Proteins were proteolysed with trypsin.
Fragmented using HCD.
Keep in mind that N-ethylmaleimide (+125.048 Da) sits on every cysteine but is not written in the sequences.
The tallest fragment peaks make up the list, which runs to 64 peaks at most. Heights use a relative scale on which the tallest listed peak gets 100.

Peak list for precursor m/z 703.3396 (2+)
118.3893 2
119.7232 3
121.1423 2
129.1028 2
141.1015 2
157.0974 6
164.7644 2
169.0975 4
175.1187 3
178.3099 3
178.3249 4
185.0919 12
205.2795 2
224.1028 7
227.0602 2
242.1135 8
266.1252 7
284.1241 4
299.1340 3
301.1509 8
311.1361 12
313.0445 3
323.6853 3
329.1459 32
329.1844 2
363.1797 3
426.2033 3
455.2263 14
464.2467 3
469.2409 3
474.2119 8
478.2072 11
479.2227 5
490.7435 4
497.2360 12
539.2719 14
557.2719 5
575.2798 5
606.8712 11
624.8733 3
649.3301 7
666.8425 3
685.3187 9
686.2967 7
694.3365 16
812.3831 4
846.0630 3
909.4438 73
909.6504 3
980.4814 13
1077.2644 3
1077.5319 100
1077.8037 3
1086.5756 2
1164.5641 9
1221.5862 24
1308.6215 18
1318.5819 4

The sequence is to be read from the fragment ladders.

In neutral form, the 2+ precursor at m/z 703.3396 has a mass of 1404.665 Da.

We read the y series from the C-terminus, starting from water plus a proton (19.018):
y1 175.1187: +156.1009 = R
y? 464.2467: +289.1280 = a gap of unknown composition
y? 649.3301: +185.0834 = maybe A + N, or G + Q; order not shown
y? 812.3831: +163.0530 = Y
y? 909.4438: +97.0607 = P
y? 980.4814: +71.0376 = A
y? 1077.5319: +97.0505 = P
y? 1164.5641: +87.0322 = S
y? 1221.5862: +57.0221 = G
y? 1308.6215: +87.0353 = S
Last y ion to whole peptide (MH+): 97.05 = P

b series, N-terminal end first, starting from the mass of a proton (1.007):
b2 185.0919: +184.0846 = maybe P + S; order not shown
b3 242.1135: +57.0216 = G
b4 329.1459: +87.0324 = S
b5 426.2033: +97.0574 = P
b6 497.2360: +71.0327 = A

From these steps alone: PSGSPAPY[gap 185.0834][gap 289.1280]R.

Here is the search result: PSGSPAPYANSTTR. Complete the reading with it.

185.0834 Da is AN, whose residues add up to 185.080.
289.1280 Da is STT, whose residues add up to 289.127.
Peptide mass: 1404.663 Da (calculated).

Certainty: 0.99
Peaks accounted for: y10 at 1077.53; y8 at 909.44; b4 at 329.15; y12 at 1221.59; y13 at 1308.62; parent-H2O^2+ at 694.34; y10^2+ at 539.27; y8^2+ at 455.23; y9 at 980.48; b4-H2O at 311.14; b2 at 185.09; b6 at 497.24; y11 at 1164.56; b3 at 242.11; a4 at 301.15; y6 at 649.33; b3-H2O at 224.10; a2 at 157.10; b6-H2O at 479.22; y9^2+ at 490.74; y7 at 812.38; int PA at 169.10; b5 at 426.20; a6 at 469.24; y4 at 464.25; y1 at 175.12; int PA-CO at 141.10